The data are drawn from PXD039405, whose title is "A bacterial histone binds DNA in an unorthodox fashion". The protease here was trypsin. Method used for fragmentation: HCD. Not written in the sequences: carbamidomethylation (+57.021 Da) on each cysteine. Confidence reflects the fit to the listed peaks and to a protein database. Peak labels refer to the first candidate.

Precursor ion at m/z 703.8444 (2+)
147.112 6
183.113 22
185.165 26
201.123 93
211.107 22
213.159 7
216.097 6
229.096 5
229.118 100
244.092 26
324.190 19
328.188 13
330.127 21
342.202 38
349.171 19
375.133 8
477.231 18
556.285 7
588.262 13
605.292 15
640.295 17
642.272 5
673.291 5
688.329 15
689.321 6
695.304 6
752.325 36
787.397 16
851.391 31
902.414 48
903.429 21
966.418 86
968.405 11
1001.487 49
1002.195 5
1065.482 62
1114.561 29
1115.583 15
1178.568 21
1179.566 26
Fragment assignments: 147.112 = y1 | 185.165 = int. VI-CO | 201.123 = a2 | 211.107 = b2-H2O | 213.159 = int. VI | 216.097 = int. GAS | 229.118 = b2 | 324.190 = b3-H2O | 328.188 = int. IVD | 342.202 = b3 | 349.171 = y3 | 477.231 = y5 | 588.262 = y6-NH3 | 605.292 = y6 | 688.329 = y7-CH4SO | 752.325 = y7 | 787.397 = y8-CH4SO | 851.391 = y8 | 902.414 = y9-CH4SO | 966.418 = y9 | 1001.487 = y10-CH4SO | 1065.482 = y10 | 1178.568 = y11 | 1179.566 = y11 M+1
Rank 1: EVIVDVM[+15.9949]QGASDK
ID confidence: confident, 99%
Modifications: oxidation on M7
Chemical formula: C58H99N15O23S
Theoretical neutral mass: 1405.6759 Da
Error: -1.2 ppm
Intensity explained: 79%
Backbone bonds with an ion: 9 of 12
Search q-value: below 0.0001
Protein: Selenide, water dikinase (selD, Q6MK42)
Protein positions: 116-128
Species: Bdellovibrio bacteriovorus
Measured neutral mass: 1405.674 Da
Residues the ladder does not order: E1-V2, G9-A10, S11-D12